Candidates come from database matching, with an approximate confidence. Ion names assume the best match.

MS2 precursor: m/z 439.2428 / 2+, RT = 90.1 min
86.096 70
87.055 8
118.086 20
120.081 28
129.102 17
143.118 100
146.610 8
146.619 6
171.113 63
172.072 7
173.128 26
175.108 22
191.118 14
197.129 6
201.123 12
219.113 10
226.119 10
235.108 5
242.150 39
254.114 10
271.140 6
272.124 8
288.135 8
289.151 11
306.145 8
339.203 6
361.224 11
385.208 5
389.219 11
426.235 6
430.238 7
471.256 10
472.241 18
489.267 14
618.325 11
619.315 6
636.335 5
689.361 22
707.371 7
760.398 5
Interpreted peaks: y1 at 118.086 | y2 at 175.108 | y3 at 289.151 | y5 at 489.267 | y6 at 636.335 | y7 at 707.371 | b2 at 171.113 | b3 at 242.150 | b4 at 389.219 | b8 at 760.398 | y3-H2O at 271.140 | y3-NH3 at 272.124 | y4-NH3 at 385.208 | y5-H2O at 471.256 | y5-NH3 at 472.241 | y6-H2O at 618.325 | y7-H2O at 689.361 | a2 at 143.118 | a4 at 361.224 | parent-H2O^2+ at 430.238 | NG internal at 172.072 | SL-CO internal at 173.128 | AF-CO internal at 191.118 | SL internal at 201.123 | AF internal at 219.113 | FS internal at 235.108 | AFS-H2O internal at 288.135 | AFS internal at 306.145 | imm L/I at 86.096 | imm N at 87.055 | imm F at 120.081
Best match: GLAFSLNGV
Estimated probability: 99%
Alternatives: none
PTMs: none; Elemental formula: C40H64N10O12; Theoretical neutral mass: 876.4705 Da; Intensity explained: 89%; Backbone bonds with an ion: 6 of 8; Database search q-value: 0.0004; Taxon: Homo sapiens; Measured neutral mass: 876.471 Da; Order not fixed by the main ion series: G1-L2, S5-L6

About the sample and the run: The sample derives from Homo sapiens. Experimental condition: run type: fraction series; strain: SK-N-MC expressing HLA-A*02:01; material: cells; health: Ewing sarcoma; treatment: interferon gamma; dose: 100 IU/mL; time: 24 h; extract: HLA class I peptides (bb7.2 immunoprecipitation); fraction: 7. Digestion enzyme: none used. Fragmentation: HCD; instrument: Orbitrap Fusion.